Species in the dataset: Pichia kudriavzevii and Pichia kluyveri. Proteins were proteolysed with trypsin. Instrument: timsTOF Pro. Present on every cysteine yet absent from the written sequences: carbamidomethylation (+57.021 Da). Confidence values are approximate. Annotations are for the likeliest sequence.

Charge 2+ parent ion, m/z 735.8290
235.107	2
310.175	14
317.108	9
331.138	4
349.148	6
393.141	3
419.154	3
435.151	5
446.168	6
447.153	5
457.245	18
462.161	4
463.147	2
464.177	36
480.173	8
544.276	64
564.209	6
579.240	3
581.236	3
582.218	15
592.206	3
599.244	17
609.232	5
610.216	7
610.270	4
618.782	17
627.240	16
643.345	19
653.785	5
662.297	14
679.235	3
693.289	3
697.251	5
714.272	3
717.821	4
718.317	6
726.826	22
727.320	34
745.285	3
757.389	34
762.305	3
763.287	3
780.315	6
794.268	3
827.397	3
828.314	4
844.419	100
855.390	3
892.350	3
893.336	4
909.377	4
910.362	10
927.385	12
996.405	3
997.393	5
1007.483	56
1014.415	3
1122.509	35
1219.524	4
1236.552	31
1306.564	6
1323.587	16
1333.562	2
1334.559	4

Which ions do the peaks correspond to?
y2 (310.175) | y3 (457.245) | y4 (544.276) | y5 (643.345) | y6 (757.389) | y7 (844.419) | y8 (1007.483) | y9 (1122.509) | y10 (1236.552) | y10^2+ (618.782) | y11 (1323.587) | y11^2+ (662.297) | b2 (235.107) | b3 (349.148) | b4 (464.177) | b5 (627.240) | b6 (714.272) | b7 (828.314) | b8 (927.385) | b9 (1014.415) | y7-NH3 (827.397) | y10-NH3 (1219.524) | y10-NH3^2+ (610.270) | y11-NH3 (1306.564) | y11-NH3^2+ (653.785) | b3-H2O (331.138) | b4-H2O (446.168) | b4-NH3 (447.153) | b5-H2O (609.232) | b5-NH3 (610.216) | b6-NH3 (697.251) | b8-H2O (909.377) | b8-NH3 (910.362) | b9-H2O (996.405) | b9-NH3 (997.393) | a5 (599.244) | precursor-H2O^2+ (726.826) | precursor-NH3^2+ (727.320) | internal SND (317.108) | internal NDY (393.141) | internal SNDY (480.173)

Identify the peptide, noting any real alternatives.
FSNDYSNVSFYK, 99%

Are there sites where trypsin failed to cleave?
It has none.